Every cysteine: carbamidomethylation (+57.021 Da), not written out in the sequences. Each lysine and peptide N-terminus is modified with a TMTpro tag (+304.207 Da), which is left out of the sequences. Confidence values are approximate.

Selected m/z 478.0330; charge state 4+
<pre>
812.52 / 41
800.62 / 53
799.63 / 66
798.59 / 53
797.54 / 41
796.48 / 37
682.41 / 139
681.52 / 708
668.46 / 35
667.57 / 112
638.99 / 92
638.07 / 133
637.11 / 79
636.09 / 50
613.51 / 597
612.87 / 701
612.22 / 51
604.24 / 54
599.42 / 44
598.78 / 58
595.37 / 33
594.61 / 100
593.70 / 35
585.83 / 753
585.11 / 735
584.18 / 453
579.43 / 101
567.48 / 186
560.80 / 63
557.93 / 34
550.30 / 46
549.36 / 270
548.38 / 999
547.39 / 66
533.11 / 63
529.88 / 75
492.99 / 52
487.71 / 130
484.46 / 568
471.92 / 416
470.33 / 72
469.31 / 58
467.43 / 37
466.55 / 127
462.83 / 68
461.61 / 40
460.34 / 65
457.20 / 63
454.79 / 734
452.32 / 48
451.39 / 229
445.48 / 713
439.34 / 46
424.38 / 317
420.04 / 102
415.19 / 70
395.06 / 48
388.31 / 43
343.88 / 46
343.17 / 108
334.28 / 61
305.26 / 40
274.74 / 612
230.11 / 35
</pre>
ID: TKEPCHPK 98%
PTMs: only the fixed ones
Elemental formula: C66[13C]21H144N16[15N]6O22S
Monoisotopic mass: 1908.1073 Da
Precursor mass error: -2.3 ppm
Cleavages seen: 5 of 7
Peak labels:
ion	m/z
y2	548.38
b6 3+	454.79
b6 2+	681.52
b5 2+	612.87
y2 2+	274.74
b3 2+	484.46
y5 2+	471.92
y2 M+1	549.36
y1	451.39
y3-H2O	667.57
y3 2+	343.17
b2 2+	420.04
y1 M+1	452.32

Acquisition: organism=Homo sapiens. The sample: strain: HEK293A; material: cells; extract: streptavidin pulldown of biotinylated proteins; multiplexed conditions: Galphaq(Q209L)-TurboID, Galphaq(wild type)-TurboID, TurboID-CaaX control. The sample was digested using trypsin. Spectra from Orbitrap Fusion, fragmentation method CID. Fragment tolerance: 0.5 m/z.